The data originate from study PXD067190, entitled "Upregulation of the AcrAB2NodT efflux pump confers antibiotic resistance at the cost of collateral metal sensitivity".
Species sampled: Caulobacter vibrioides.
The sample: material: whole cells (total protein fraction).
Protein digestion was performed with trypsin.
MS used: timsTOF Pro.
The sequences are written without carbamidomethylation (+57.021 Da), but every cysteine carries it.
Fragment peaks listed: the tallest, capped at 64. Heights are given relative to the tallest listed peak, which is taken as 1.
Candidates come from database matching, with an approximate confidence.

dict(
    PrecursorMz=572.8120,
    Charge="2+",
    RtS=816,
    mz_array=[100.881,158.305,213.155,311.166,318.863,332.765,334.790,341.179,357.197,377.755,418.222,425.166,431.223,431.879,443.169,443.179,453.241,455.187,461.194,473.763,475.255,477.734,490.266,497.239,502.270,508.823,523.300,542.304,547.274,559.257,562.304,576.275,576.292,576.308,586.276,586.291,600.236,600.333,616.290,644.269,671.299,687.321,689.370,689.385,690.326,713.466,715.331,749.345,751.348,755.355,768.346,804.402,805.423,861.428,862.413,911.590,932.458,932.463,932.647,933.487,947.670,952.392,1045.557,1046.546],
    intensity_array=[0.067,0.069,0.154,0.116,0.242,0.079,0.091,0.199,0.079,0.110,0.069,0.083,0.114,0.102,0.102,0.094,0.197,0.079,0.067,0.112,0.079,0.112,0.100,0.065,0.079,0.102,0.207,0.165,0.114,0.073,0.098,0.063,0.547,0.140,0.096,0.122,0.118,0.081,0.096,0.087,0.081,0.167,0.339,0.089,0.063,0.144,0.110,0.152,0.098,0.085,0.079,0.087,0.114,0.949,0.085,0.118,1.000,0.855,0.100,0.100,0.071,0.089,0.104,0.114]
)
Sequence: VLAGDISAAEAK
Probability correct: 99%
Explained intensity: 28%
Organism: Caulobacter vibrioides
Measured neutral mass: 1143.609 Da
Identified fragments: 418.222 y(4) | 431.223 y(9)^2 | 576.292 y(6) | 689.385 y(7) | 804.402 y(8) | 861.428 y(9) | 932.463 y(10) | 1045.557 y(11)